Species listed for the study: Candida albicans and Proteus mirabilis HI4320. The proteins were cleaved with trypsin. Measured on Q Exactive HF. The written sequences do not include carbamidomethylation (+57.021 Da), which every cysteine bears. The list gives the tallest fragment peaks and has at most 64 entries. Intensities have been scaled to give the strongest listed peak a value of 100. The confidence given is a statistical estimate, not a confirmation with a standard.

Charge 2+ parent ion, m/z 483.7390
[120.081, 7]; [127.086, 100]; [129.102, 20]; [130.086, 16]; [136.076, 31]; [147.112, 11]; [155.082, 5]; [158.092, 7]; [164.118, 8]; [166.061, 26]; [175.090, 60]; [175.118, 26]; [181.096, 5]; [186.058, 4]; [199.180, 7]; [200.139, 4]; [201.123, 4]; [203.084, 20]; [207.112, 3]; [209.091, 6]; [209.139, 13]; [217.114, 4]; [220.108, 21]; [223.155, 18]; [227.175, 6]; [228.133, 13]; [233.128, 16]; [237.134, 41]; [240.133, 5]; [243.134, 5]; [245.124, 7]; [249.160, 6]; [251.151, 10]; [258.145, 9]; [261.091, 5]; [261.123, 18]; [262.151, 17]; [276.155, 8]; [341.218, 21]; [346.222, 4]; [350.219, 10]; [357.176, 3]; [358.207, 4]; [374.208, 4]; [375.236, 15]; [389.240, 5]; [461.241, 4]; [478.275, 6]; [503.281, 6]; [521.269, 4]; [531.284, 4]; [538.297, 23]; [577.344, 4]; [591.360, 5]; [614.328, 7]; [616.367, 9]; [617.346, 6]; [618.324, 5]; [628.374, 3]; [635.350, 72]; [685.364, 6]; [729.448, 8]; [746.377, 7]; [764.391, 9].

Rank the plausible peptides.
AMEPYLSR [99%]

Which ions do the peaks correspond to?
mz,ion
175.118,y1
262.151,y2
375.236,y3
538.297,y4
635.350,y5
764.391,y6
203.084,b2
158.092,y1-NH3
245.124,y2-NH3
358.207,y3-NH3
521.269,y4-NH3
618.324,y5-NH3
746.377,y6-H2O
175.090,a2
374.208,internal PYL
461.241,internal PYLS
136.076,imm Y
Likely interfering peptide: VHIINLEK/2 at m/z 483.29, with y1 147.112, b2 237.134, y2 276.155, b3 350.219, y3 389.240, y4 503.281, b5 577.344, y5 616.367, y6 729.448